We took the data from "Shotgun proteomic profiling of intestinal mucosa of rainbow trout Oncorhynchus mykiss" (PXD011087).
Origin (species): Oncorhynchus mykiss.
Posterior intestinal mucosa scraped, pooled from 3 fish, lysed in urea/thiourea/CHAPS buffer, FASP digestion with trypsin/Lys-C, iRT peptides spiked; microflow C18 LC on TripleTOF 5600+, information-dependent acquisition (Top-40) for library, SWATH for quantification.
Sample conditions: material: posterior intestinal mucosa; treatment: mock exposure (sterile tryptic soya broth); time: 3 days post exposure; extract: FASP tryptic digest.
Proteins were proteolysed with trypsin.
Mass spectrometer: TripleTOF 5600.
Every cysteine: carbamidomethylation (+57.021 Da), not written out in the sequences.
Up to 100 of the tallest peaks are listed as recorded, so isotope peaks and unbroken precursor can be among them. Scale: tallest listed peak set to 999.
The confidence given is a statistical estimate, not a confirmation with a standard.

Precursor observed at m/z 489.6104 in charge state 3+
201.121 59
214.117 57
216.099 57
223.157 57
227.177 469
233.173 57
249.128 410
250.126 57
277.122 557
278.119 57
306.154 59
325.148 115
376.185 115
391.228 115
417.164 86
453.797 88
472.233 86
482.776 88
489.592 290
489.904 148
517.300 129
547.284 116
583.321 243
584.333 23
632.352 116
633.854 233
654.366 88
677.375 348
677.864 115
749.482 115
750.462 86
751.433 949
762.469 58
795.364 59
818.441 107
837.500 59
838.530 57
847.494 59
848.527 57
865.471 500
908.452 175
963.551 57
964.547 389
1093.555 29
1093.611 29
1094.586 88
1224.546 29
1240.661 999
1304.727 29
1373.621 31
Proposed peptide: ILFEVNPAHIWK (99%)
Mods: none | Calculated mass: 1465.8082 Da | Intensity explained: 51% | Bond coverage: 5 of 11 | Neutral mass: 1465.809 Da | Residues whose order the peaks leave open: F3-E4, P7-K12
Peak identities: 751.433 -> y6, 865.471 -> y7 +N, 964.547 -> y8 +V, 482.776 -> y8²⁺, 1240.661 -> y10 +FE, 677.375 -> y11²⁺ +L, 227.177 -> b2 +IL, 277.122 -> int(FE)